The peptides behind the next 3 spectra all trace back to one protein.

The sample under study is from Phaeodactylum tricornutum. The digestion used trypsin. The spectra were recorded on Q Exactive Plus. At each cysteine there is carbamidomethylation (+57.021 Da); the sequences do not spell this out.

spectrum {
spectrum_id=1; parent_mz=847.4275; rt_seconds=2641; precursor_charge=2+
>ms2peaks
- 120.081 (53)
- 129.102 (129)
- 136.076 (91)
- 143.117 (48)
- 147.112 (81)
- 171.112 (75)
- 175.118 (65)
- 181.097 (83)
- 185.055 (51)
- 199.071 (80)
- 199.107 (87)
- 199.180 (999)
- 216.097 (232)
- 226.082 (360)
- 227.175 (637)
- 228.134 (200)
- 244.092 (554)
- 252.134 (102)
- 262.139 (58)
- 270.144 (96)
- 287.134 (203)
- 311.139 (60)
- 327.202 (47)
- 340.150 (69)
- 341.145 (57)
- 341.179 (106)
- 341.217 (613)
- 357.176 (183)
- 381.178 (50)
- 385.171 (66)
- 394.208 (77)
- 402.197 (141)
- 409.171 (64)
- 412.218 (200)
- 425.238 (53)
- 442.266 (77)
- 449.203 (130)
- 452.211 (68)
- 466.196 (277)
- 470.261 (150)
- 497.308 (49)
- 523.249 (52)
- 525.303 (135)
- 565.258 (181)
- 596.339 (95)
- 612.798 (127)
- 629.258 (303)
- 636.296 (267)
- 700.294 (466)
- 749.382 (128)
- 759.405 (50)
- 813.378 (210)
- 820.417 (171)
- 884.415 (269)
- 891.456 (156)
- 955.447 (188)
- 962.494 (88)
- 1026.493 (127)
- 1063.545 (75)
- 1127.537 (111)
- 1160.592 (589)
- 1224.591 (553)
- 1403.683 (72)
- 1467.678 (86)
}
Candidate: IINEPTAAAIAYGM[+15.9949]DK (prob. 99%)
Peaks accounted for: 129.102: y1-H2O, 136.076: Imm-Y, 147.112: y1, 171.112: PT-CO internal, 181.097: PT-H2O internal, 199.107: PT internal, 199.180: a2, 216.097: NE-CO internal, 226.082: NE-H2O internal, 227.175: b2, 228.134: IN internal, 244.092: NE internal, 252.134: PTA-H2O internal, 262.139: y2, 270.144: PTA internal, 327.202: AAAI internal, 341.145: NEP internal, 341.179: PTAA internal, 341.217: b3, 357.176: INE internal, 402.197: y4-CH4SO, 409.171: y3, 412.218: PTAAA internal, 442.266: a4, 466.196: y4, 470.261: b4, 525.303: PTAAAI internal, 565.258: y5-CH4SO, 612.798: y12 2+, 629.258: y5, 636.296: y6-CH4SO, 700.294: y6, 749.382: y7-CH4SO, 813.378: y7, 820.417: y8-CH4SO, 884.415: y8, 891.456: y9-CH4SO, 955.447: y9, 962.494: y10-CH4SO, 1026.493: y10, 1063.545: y11-CH4SO, 1127.537: y11, 1160.592: y12-CH4SO, 1224.591: y12, 1403.683: y14-CH4SO, 1467.678: y14

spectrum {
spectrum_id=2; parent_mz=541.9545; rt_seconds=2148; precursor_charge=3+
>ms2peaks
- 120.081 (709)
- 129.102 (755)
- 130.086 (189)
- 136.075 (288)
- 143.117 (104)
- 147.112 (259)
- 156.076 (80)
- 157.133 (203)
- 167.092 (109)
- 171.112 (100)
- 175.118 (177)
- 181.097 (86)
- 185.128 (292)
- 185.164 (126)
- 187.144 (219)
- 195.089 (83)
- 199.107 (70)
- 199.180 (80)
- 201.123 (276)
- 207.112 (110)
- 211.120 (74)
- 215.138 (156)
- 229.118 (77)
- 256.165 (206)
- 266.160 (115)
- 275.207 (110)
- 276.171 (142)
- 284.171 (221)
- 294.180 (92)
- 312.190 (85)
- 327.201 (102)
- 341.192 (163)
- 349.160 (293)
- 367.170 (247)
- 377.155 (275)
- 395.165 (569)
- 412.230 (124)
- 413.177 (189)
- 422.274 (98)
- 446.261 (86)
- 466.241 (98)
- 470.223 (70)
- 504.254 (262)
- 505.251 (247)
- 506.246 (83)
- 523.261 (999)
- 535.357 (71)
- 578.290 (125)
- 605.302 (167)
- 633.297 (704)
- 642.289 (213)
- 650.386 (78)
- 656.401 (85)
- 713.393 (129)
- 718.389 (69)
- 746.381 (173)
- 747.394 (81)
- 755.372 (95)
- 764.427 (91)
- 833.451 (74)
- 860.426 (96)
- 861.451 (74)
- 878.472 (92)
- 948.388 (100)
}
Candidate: ARFEELNNDLFKK (prob. 99%)
Peaks accounted for: 120.081: Imm-F, 129.102: y1-H2O, 130.086: y1-NH3, 147.112: y1, 211.120: b2-NH3, 275.207: y2, 422.274: y3, 466.241: y11 3+, 504.254: b4, 535.357: y4, 605.302: a5, 633.297: b5, 650.386: y5, 718.389: a6, 746.381: b6, 764.427: y6, 860.426: b7, 861.451: y7-NH3, 878.472: y7

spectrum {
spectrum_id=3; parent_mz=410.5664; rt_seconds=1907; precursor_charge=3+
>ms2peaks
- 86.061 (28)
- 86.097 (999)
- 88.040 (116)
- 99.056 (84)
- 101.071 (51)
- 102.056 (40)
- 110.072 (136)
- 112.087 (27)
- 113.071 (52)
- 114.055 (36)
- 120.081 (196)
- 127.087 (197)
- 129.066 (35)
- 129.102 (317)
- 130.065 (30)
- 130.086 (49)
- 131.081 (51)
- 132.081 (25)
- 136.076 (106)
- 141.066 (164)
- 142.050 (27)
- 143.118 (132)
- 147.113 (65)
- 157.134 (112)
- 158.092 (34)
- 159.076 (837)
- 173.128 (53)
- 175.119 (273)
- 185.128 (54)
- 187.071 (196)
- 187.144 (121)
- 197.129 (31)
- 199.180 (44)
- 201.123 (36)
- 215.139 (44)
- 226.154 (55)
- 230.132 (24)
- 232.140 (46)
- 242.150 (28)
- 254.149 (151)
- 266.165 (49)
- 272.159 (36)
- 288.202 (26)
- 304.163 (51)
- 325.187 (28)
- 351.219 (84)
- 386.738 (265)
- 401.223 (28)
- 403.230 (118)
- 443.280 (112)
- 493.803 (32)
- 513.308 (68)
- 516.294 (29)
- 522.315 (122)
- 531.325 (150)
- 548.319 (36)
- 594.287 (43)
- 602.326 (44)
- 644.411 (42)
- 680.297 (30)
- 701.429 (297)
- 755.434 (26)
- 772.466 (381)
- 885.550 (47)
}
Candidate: DAGTIAGLKVER (prob. 99%)
Peaks accounted for: 86.097: Imm-L/I, 88.040: a1, 101.071: AG-CO internal, 102.056: Imm-E, 112.087: Imm-R-NH3, 129.066: AG internal, 157.134: IA-CO internal, 158.092: y1-NH3, 159.076: a2, 175.119: y1, 185.128: IA internal, 187.071: b2, 187.144: TI-CO internal, 197.129: TI-H2O internal, 215.139: TI internal, 242.150: IAG internal, 254.149: GTI-H2O internal, 266.165: y4 2+, 272.159: GTI internal, 304.163: y2, 351.219: y6 2+, 386.738: y7 2+, 403.230: y3, 443.280: y8 2+, 493.803: y9 2+, 522.315: y10 2+, 531.325: y4, 644.411: y5, 701.429: y6, 755.434: y7-NH3, 772.466: y7, 885.550: y8

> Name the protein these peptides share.
BiP (Q41074).

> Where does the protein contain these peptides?
DAGTIAGLKVER (188-199), IINEPTAAAIAYGMDK (200-215), ARFEELNNDLFKK (327-339).

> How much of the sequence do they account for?
6%, that is 41 of 659 residues.